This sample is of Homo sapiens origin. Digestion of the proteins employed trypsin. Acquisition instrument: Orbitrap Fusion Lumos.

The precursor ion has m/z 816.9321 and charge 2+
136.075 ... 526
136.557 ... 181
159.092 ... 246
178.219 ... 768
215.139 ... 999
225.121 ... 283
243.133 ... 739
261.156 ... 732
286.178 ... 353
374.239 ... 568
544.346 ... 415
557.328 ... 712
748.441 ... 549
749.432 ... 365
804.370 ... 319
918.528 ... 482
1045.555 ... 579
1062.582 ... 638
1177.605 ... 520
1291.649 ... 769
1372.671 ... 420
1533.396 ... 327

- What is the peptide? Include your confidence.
  #1 ELVNDGSGLGFGIIGGK [very high, 99%]

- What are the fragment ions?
  m/z 261.156: y3
m/z 374.239: y4
m/z 544.346: y6
m/z 748.441: y8
m/z 918.528: y10
m/z 1062.582: y12
m/z 1177.605: y13
m/z 1291.649: y14
m/z 243.133: b2
m/z 1045.555: y12-NH3
m/z 225.121: b2-H2O
m/z 215.139: a2

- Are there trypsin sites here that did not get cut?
  The peptide contains none.

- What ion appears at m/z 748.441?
  Peak at m/z 748.441, assigned y8: the last 8 residues (GFGIIGGK), charge 1+.

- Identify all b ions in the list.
  b2.

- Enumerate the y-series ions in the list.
  y3, y4, y6, y8, y10, y12, y13 and y14.